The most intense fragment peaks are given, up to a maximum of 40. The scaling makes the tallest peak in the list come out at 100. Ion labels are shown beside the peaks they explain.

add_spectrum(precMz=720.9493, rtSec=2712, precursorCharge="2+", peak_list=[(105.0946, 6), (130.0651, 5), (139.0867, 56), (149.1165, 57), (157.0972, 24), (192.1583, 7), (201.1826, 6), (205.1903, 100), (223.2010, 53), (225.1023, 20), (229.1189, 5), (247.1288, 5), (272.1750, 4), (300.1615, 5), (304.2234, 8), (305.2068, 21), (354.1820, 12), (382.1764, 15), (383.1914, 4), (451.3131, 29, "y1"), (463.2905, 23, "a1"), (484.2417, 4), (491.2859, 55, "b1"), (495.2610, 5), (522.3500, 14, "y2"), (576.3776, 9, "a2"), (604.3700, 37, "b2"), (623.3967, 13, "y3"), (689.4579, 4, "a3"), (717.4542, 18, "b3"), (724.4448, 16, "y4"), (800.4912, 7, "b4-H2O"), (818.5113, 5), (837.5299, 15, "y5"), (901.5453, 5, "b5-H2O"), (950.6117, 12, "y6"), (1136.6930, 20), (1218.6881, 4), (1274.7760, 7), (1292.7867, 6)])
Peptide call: [iTRAQ8plex]-WLLTTAK[iTRAQ8plex], probability 0.99
Modifications: an iTRAQ 8-plex tag on the N-terminus and an iTRAQ 8-plex tag on K7
Chemical formula: C54[13C]14H113N15[15N]2O16
Bond coverage: 6 of 6
Residues whose order the peaks leave open: none

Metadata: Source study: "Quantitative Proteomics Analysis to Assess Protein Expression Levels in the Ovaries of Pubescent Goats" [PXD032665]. Derived from Capra hircus. Conditions of this sample: strain: Anhui white goat; material: ovary; itraq mix: prepubertal and pubertal ovaries. Proteolytic enzyme: trypsin. The spectra were recorded on Q Exactive HF.